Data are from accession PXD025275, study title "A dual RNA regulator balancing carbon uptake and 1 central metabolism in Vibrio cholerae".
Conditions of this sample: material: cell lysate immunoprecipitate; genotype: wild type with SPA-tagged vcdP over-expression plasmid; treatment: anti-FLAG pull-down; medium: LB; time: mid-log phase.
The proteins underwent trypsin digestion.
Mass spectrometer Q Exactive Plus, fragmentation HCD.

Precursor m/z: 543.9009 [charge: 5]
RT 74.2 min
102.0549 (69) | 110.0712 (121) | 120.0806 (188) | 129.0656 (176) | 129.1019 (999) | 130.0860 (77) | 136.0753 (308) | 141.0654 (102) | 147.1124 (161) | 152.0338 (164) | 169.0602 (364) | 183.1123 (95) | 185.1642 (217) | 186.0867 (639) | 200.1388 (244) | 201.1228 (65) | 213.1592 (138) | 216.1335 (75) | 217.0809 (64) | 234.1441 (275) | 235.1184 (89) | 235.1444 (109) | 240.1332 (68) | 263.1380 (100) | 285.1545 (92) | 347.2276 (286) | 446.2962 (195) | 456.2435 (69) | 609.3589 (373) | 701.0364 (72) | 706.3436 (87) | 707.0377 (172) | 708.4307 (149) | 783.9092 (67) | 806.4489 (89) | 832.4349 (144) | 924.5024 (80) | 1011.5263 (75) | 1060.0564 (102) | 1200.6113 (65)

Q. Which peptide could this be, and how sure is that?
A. GQVLAKPGSITPHTKFESEVYVLSK
Estimated confidence: secure
Other contenders: none found

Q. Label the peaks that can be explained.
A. y1-H2O = 129.1019, b2 = 186.0867, y5 = 609.3589, b2-NH3 = 169.0602, Y immonium = 136.0753, y3 = 347.2276, y2 = 234.1441, int AK = 200.1388, int VL-CO = 185.1642, y4 = 446.2962, F immonium = 120.0806, y19+++ = 707.0377, y1 = 147.1124, y6 = 708.4307, y14++ = 832.4349, int VL = 213.1592, H immonium = 110.0712, int VY-CO = 235.1444, y19++ = 1060.0564, int VY = 263.1380, int SI-H2O = 183.1123, b3 = 285.1545, int PH = 235.1184, y8 = 924.5024, y1-NH3 = 130.0860, y2-H2O = 216.1335, y18++ = 1011.5263, E immonium = 102.0549, int PGSIT = 456.2435, y13++ = 783.9092, y10 = 1200.6113, int SI = 201.1228, int ES = 217.0809

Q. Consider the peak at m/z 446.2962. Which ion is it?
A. The peak at m/z 446.2962 is the ion y4, which here means the last 4 residues (VLSK), charge 1+.

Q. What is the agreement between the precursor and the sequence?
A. Expected m/z 543.9001; deviation +1.4 ppm.

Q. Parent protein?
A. Elongation factor Tu-A (tufA, Q9KV37), residues 290 to 314 (not unique: other genes encoding it, 1).